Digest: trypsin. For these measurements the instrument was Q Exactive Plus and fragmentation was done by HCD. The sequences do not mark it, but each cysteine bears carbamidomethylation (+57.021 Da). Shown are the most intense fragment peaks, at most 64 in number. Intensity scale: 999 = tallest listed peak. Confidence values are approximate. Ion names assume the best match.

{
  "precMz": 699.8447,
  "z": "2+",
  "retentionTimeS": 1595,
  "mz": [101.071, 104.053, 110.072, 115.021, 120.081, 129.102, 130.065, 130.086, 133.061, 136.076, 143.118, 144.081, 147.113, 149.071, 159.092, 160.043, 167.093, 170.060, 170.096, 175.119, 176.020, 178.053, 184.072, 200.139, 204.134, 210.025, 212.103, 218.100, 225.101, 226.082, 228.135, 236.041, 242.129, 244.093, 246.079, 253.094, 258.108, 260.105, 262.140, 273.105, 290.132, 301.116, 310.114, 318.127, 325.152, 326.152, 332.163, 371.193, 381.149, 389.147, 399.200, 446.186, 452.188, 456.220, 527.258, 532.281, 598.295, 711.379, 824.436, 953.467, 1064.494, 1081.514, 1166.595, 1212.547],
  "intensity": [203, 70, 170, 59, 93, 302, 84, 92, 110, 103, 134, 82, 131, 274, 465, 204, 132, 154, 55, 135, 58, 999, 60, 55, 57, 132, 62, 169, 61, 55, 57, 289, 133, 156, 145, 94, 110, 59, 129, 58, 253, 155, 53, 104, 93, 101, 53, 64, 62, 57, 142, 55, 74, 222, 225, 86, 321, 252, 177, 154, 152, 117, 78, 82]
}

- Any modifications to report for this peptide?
  No modification to report.

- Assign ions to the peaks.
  {"y1 +K": 147.113, "y2 +D": 262.140, "y3 +H": 399.200, "y4 +G": 456.220, "y5 +A": 527.258, "y6 +A": 598.295, "y7 +L": 711.379, "b2 +WM": 318.127, "b3 +Q": 446.186, "y1-H2O": 129.102, "y1-NH3": 130.086, "y10-H2O 2+": 532.281, "a2": 290.132, "GHD internal": 310.114, "QEL internal": 371.193, "AGHD internal": 381.149, "MQE internal": 389.147, "imm(Q)": 101.071, "imm(M)": 104.053, "imm(H)": 110.072, "imm(W)": 159.092}

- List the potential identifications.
  WMQELLAAGHDK
Estimated probability: 0.99

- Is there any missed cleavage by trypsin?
  The peptide contains none.